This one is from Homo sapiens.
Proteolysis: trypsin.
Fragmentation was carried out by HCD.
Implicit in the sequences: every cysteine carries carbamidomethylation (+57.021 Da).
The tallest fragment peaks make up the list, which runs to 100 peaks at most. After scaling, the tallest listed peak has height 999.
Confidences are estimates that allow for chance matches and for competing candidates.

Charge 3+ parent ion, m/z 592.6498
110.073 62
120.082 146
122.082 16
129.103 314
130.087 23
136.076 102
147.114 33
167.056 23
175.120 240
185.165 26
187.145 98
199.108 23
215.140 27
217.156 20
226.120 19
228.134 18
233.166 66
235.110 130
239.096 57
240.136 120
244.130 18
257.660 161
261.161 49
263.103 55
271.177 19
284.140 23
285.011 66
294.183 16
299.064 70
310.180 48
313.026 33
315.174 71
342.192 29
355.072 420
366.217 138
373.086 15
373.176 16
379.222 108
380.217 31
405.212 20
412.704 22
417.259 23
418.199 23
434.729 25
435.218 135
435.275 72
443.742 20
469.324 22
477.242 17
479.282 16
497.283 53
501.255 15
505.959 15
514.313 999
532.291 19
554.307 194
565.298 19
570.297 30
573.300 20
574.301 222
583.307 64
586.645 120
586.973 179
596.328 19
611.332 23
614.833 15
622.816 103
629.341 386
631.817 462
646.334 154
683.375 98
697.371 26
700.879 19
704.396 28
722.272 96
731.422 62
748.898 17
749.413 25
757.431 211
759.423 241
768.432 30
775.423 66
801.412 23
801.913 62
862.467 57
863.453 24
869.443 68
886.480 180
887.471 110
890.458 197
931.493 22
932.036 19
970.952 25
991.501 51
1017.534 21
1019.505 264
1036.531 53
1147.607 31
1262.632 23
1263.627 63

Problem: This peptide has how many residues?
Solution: The peptide has 14 residues.

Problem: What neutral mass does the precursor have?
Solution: From (m/z − 1.00728) × 3 we get 1774.928 Da.

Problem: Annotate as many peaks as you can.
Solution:
175.120 → y1 +R
417.259 → y3 +NK
514.313 → y4 +P
257.660 → y4^2
629.341 → y5 +D
315.174 → y5^2
757.431 → y6 +K
379.222 → y6^2
886.480 → y7 +E
443.742 → y7^2
1017.534 → y8 +M
700.879 → y11^2 +RNL
554.307 → y13^3 +FI
263.103 → b2 +DF
532.291 → b4 +IR
646.334 → b5 +N
759.423 → b6 +L
380.217 → b6^2
890.458 → b7 +M
1019.505 → b8 +E
1147.607 → b9 +K
574.301 → b9^2
1262.632 → b10 +D
631.817 → b10^2
801.412 → b13^2 +PNK
497.283 → y4-NH3
611.332 → y5-H2O
869.443 → y7-NH3
748.898 → y12-NH3^2
501.255 → b8-H2O^2
565.298 → b9-H2O^2
235.110 → a2
731.422 → a6
862.467 → a7
586.645 → precursor-H2O^3
586.973 → precursor-NH3^3
228.134 → int(NL)
233.166 → int(FI-CO)
244.130 → int(KD)
261.161 → int(FI)
373.176 → int(EKD)
120.082 → imm. F

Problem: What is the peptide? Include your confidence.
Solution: DFIRNLMEKDPNKR [very strong, 99%]